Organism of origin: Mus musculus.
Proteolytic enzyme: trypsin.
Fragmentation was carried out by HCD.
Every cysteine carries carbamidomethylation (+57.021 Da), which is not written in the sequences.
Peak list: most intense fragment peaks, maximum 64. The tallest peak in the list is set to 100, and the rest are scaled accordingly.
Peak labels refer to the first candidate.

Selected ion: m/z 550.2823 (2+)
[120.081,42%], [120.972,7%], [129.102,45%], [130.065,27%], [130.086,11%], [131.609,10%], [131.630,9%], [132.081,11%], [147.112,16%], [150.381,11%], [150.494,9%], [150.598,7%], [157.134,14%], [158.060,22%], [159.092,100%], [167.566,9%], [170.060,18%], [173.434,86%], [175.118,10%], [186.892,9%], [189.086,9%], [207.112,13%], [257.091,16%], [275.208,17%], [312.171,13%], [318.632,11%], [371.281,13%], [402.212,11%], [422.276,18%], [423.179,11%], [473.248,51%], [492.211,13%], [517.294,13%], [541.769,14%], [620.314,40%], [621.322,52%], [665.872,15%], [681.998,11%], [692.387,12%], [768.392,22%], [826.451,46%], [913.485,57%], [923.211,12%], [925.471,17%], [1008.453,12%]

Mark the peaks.
159.092 = immonium W, 913.485 = y7, 826.451 = y6, 129.102 = y1-18, 120.081 = immonium F, 422.276 = y3, 275.208 = y2, 147.112 = y1, 541.769 = parent-17^2+, 492.211 = int SFQE, 130.086 = y1-17

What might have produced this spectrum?
WSFQEFKK
Estimated confidence: 99%

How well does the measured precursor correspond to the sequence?
Expected m/z 550.2822; deviation +0.2 ppm.

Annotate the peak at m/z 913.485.
Peak at m/z 913.485, assigned y7: the last 7 residues (SFQEFKK), charge 1+.

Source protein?
Centrosomal protein of 72 kDa (Cep72, Q9D3R3), residues 621 to 628.